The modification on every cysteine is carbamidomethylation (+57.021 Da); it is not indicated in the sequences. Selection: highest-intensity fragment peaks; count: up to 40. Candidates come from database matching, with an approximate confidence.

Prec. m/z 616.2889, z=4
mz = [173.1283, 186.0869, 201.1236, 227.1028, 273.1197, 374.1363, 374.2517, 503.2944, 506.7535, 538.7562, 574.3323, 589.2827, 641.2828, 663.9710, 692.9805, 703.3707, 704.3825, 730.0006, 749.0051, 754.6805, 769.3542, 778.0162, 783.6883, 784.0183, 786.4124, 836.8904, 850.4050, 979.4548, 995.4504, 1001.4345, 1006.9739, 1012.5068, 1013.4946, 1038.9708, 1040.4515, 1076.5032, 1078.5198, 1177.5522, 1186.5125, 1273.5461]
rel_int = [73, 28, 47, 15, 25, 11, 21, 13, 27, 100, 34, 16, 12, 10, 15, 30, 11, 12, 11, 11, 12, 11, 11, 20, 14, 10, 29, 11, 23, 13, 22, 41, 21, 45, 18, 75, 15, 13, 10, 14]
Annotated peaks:
- y9²⁺, 538.7562
- y9, 1076.5032
- a2, 173.1283
- b2, 201.1236
- y18²⁺, 1038.9708
- y9-CH4SO, 1012.5068
- y5, 574.3323
- y6, 703.3707
- y7, 850.4050
- int GQ, 186.0869
- y9-CH4SO²⁺, 506.7535
- int SGQ, 273.1197
- y17²⁺, 995.4504
- y18-CH4SO²⁺, 1006.9739
- y3, 374.2517
- y21³⁺ M+1, 784.0183
- y10²⁺, 589.2827
- int PE, 227.1028
- y18³⁺, 692.9805
- y7-CH4SO, 786.4124
- y10, 1177.5522
- y4, 503.2944
- y20³⁺, 754.6805
- int PEM[Oxidation], 374.1363
- y21³⁺, 783.6883
- y8, 979.4548
- y14²⁺, 836.8904
- y17³⁺, 663.9710
Leading candidate: ISGQSSETHVQMTPEM[Oxidation]EAEARK, 0.99
Modified residues: oxidation on M16
Theoretical neutral mass: 2461.1213 Da
Precursor mass error: +2.1 ppm
Bonds covered: 13 of 21
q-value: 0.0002
From protein: Cytosolic-abundant heat soluble protein 2 (CAHS2, J7MDG6)
Protein positions: 67-88
Species: Ramazzottius varieornatus
Stretches of unproven order: G3-Q4, S6-T8, H9-M12, A20-K22

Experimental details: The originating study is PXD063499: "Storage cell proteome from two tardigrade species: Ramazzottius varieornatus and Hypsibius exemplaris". The study covers Ramazzottius varieornatus and Hypsibius exemplaris. Conditions of this sample: material: storage cells; treatment: starved 48 h. Cleavage enzyme: trypsin. The measurements used Orbitrap Exploris 480 as the mass spectrometer and HCD for fragmentation.